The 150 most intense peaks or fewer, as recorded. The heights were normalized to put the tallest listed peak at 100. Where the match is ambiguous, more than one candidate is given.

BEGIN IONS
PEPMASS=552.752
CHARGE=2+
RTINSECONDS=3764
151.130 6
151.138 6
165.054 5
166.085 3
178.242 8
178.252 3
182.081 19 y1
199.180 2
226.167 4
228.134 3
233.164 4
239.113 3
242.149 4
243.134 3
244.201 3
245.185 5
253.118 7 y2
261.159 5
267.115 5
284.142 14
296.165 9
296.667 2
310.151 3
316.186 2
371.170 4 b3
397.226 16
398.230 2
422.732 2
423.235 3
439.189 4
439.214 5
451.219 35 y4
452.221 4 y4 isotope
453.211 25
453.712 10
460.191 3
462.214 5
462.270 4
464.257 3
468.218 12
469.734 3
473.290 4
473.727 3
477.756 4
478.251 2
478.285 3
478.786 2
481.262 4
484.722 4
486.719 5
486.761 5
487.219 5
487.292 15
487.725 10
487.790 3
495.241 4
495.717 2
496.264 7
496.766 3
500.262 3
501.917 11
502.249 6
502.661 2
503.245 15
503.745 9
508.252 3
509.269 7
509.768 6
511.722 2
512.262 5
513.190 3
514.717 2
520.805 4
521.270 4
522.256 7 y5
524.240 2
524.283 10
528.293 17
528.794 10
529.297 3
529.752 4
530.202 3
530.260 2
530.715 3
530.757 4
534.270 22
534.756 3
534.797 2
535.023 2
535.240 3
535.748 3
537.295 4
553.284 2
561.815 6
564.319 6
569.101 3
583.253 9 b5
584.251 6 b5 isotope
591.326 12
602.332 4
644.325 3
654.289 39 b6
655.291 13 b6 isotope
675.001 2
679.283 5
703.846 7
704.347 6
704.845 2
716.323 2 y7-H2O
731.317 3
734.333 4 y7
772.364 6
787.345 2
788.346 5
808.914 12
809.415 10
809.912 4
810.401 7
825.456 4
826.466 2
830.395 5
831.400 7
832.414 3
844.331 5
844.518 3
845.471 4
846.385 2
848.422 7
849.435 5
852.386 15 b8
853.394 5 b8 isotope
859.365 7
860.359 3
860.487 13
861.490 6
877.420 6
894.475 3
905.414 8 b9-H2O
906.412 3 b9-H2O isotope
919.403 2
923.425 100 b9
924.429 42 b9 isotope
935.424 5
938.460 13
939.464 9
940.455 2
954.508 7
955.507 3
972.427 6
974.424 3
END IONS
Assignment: SPWPDAPTAY
Confidence: 99%
Runners-up: none in contention
Modified residues: none
Molecular formula: C52H69N11O16
Explained intensity: 31%
Bond coverage: 5 of 9
Organism: Homo sapiens
Order not fixed by the main ion series: S1-W3, P4-D5, P7-T8

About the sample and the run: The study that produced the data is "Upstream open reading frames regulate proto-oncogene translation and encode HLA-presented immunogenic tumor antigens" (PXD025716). This sample is of Homo sapiens origin. Protease treatment was omitted before the peptides were measured. Peptide fragmentation: CID.